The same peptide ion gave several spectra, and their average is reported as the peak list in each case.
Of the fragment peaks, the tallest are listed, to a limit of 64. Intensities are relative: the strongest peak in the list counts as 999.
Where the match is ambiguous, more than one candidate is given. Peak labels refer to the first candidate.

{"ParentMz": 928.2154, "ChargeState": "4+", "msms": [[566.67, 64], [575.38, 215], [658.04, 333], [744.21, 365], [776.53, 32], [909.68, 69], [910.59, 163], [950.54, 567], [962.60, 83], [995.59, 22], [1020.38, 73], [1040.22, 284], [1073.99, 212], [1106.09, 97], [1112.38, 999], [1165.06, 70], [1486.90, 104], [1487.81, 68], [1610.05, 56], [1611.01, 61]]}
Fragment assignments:
| m/z | ion |
|---|---|
| 575.38 | y5 |
| 1486.90 | y14 |
| 744.21 | y14^2 |
| 658.04 | b9^2 |
| 962.60 | b14^2 |
| 1020.38 | b15^2 |
| 1112.38 | b18^2 |
| 1610.05 | b28-H2O^2 |
| 1487.81 | y14 isotope |
Best hit: [iTRAQ8plex]-YRPSSAYNAPFYTTN[Deamidated]GGAPVSNNISSLTIGER
Reliability: low
Could also be: [iTRAQ8plex]-YRPSSAYNAPFYTTNGGAPVSN[Deamidated]NISSLTIGER - very low; [iTRAQ8plex]-YRPSSAYNAPFYTTNGGAPVSNN[Deamidated]ISSLTIGER - very low
Same sequence; the site is what is uncertain.

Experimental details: The specimen is from Arabidopsis thaliana. Fragmentation was done with CID. Fragments were measured at unit resolution, so match them within 0.5 m/z.